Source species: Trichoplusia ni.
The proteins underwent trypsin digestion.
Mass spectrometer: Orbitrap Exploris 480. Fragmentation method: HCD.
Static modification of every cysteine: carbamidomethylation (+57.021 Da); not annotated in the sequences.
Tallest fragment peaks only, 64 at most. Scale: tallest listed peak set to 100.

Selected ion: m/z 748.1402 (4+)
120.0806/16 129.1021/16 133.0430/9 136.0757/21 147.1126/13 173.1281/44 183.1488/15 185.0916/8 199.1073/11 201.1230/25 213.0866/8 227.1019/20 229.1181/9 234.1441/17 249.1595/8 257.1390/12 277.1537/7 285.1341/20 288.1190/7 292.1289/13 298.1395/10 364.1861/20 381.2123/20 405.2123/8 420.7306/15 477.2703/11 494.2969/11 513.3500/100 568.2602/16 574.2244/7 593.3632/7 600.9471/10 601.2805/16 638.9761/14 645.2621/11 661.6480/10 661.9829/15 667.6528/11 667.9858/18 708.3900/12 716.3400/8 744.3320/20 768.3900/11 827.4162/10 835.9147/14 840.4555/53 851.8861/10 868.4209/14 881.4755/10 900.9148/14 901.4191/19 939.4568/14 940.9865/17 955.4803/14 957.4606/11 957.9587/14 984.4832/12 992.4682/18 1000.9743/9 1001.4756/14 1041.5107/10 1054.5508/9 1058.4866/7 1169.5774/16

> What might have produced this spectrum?
1) TVYLYQIIDPITGETIDVDPDDPRLK: 99%

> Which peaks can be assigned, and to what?
y(1)-H2O at 129.1021, Y immonium at 136.0757, y(1) at 147.1126, a(2) at 173.1281, internal-DP-CO at 185.0916, b(2) at 201.1230, internal-DP at 213.0866, internal-ID at 229.1181, internal-YL-CO at 249.1595, internal-YL at 277.1537, internal-TGE at 288.1190, internal-YQ at 292.1289, b(3) at 364.1861, internal-LYQ at 405.2123, y(7)^2 at 420.7306, b(4) at 477.2703, y(4) at 513.3500, b(6) at 768.3900, y(15)^2 at 835.9147, y(7) at 840.4555, b(7) at 881.4755, y(17)^2 at 940.9865, y(8) at 955.4803, y(9) at 1054.5508, y(10) at 1169.5774

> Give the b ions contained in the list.
b2, b3, b4, b6 and b7.

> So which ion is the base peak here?
Assignment for m/z 513.3500: y(4), i.e. the last 4 residues (PRLK), charge 1+.

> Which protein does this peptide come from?
Protein 4.1 homolog isoform X1 (LOC113494423, A0A7E5VJS5), residues 2561 to 2586.